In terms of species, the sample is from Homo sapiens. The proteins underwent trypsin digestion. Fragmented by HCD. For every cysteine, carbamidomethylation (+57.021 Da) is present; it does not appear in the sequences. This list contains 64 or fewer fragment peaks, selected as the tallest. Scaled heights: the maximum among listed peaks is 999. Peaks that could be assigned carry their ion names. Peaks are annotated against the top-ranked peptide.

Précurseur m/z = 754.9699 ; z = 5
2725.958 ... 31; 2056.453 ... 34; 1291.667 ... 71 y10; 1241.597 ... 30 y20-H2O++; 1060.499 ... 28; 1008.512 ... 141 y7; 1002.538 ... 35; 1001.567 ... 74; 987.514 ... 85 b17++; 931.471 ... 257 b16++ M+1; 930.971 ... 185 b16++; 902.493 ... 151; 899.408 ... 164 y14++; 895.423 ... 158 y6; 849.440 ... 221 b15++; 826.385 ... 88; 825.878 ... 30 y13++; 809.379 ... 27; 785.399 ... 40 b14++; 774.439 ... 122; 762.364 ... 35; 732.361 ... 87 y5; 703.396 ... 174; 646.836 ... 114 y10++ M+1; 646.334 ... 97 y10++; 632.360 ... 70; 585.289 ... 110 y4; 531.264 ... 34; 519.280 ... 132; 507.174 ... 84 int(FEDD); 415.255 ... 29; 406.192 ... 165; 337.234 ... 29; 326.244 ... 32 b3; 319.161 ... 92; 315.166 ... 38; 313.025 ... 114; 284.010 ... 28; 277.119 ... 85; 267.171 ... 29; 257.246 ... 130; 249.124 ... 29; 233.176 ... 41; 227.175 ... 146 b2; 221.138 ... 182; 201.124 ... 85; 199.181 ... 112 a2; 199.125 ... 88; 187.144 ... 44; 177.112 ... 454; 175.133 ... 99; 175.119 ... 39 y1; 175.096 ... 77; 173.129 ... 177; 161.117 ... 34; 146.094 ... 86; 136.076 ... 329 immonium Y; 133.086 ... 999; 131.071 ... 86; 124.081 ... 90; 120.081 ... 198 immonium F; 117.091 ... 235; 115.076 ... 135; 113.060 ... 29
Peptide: ILVVDWDVHHGQGIQYLFEDDPSVLYFSWHR
ID confidence: 90%
Modifications: none | Theoretical neutral mass: 3769.8318 Da | Precursor error: -4.9 ppm | Bond coverage: 13 of 30 | Protein match: Polyamine deacetylase HDAC10 (HDAC10, Q969S8) | Species: Homo sapiens | Precursor neutral mass: 3769.813 Da | Order taken from the database: V4-I14, E19-D21, P22-V24, S28-H30